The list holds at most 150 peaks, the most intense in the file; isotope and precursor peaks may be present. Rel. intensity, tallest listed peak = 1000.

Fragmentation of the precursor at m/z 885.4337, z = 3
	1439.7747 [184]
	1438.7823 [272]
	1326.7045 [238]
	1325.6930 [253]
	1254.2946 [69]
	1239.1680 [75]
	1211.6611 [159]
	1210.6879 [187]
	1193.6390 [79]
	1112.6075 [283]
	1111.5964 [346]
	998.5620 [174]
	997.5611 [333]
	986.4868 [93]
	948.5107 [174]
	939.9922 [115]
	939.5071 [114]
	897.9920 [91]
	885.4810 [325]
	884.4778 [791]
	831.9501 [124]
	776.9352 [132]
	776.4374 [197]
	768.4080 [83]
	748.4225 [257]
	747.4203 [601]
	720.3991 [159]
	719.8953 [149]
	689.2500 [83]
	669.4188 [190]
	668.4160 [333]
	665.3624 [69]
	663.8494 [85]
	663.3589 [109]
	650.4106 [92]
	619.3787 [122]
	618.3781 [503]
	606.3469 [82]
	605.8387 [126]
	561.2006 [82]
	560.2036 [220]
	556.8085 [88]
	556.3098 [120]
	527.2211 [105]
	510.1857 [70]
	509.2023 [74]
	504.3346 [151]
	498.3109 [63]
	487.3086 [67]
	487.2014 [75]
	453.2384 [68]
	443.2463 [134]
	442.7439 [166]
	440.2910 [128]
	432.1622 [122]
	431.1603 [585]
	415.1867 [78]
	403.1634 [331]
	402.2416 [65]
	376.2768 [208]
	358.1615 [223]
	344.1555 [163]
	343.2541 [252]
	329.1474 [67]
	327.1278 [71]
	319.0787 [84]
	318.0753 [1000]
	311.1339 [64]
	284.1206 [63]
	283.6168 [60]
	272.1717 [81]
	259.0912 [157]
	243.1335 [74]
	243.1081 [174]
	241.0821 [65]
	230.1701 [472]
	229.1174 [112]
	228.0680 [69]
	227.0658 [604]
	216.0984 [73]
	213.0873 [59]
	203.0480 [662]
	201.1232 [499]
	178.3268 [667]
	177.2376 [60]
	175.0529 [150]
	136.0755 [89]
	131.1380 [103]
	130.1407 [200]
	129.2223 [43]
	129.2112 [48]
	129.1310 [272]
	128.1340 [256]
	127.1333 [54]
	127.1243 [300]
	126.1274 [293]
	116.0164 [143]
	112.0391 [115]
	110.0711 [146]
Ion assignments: 110.07 imm. H, 126.13 tag reporter, 127.12 tag reporter, 127.13 tag reporter, 128.13 tag reporter, 129.13 tag reporter, 130.14 tag reporter, 131.14 tag reporter, 175.05 a(1), 201.12 internal DI-CO, 203.05 b(1), 216.10 internal TN, 229.12 internal DI, 230.17 whole tag, 241.08 internal EE-H2O, 243.11 internal NQ, 243.13 internal IE, 259.09 internal EE, 318.08 b(2), 319.08 b(2)+i, 329.15 internal DVN, 344.16 internal TNQ, 358.16 internal DIE, 376.28 y(1), 403.16 a(3), 431.16 b(3), 432.16 b(3)+i, 442.74 y(5)²⁺, 443.25 y(5)²⁺+i, 487.20 internal DIEE, 487.31 y(2)-NH3, 504.33 y(2), 556.31 y(7)²⁺, 556.81 y(7)²⁺+i, 560.20 b(4), 605.84 y(8)²⁺, 618.38 y(3), 619.38 y(3)+i, 663.36 y(9)²⁺, 689.25 b(5), 719.90 y(10)²⁺, 720.40 y(10)²⁺+i, 747.42 y(4), 748.42 y(4)+i, 776.44 y(11)²⁺, 776.94 y(11)²⁺+i, 831.95 y(12)-NH3²⁺, 939.51 y(14)-NH3²⁺, 997.56 y(6), 998.56 y(6)+i, 1111.60 y(7), 1112.61 y(7)+i, 1193.64 y(8)-NH3, 1210.69 y(8), 1325.69 y(9), 1326.70 y(9)+i, 1438.78 y(10), 1439.77 y(10)+i
Hits:
  [+42.0106]-C[+57.0215]DIEEATNQLLDVNLHENQK[+229.1629]	near certain
Elemental formula: C108[13C]4H181N30[15N]O41S | Precursor mass error: -2.4 ppm | Share of listed intensity explained: 68% | Backbone bonds with an ion: 16 of 19 | Organism: Homo sapiens | Order not fixed by the main ion series: A6-Q9

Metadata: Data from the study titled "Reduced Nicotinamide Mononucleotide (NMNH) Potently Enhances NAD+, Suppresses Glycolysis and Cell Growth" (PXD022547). The sample derives from Homo sapiens. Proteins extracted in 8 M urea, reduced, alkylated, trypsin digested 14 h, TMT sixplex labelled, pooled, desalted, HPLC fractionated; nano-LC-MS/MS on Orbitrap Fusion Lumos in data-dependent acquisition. For digestion, trypsin was used. The instrument was Orbitrap Fusion Lumos, and the fragmentation method was HCD.